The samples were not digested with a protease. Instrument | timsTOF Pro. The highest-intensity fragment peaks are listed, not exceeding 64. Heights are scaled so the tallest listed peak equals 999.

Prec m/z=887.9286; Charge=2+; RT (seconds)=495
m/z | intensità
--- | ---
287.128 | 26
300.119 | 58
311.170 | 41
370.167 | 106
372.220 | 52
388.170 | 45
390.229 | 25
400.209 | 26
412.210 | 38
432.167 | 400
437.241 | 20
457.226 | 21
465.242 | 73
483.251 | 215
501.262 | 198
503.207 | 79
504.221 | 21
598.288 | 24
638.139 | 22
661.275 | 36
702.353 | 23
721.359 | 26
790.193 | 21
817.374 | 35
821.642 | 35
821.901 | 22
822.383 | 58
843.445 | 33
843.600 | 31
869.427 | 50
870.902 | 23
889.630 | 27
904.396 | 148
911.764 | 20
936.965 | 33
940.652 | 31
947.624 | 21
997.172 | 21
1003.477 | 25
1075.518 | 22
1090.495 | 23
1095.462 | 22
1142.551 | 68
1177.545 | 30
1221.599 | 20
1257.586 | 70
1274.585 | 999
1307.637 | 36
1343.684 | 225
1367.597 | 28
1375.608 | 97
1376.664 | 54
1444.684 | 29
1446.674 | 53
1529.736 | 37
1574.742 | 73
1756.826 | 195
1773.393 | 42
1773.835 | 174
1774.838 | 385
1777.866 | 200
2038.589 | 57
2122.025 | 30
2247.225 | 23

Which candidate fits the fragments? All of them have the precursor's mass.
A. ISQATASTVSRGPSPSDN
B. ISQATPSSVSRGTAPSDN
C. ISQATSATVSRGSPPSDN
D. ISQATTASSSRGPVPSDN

The answer is B. Tally of matched b and y ions: 7 for A, 14 for B, 7 for C and 7 for D.

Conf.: secure, 99%
Explained peaks:
ion	m/z
int(PSD)	300.119
b3-H2O	311.170
a4	372.220
b4	400.209
y4	432.167
b5-H2O	483.251
b5	501.262
y5	503.207
y7	661.275
y8	817.374
b17++	821.901
y17-H2O++	822.383
y9	904.396
y10	1003.477
y11	1090.495
y12	1177.545
y13-NH3	1257.586
y13	1274.585
b14	1343.684
y15	1446.674
y16	1574.742
prec	1774.838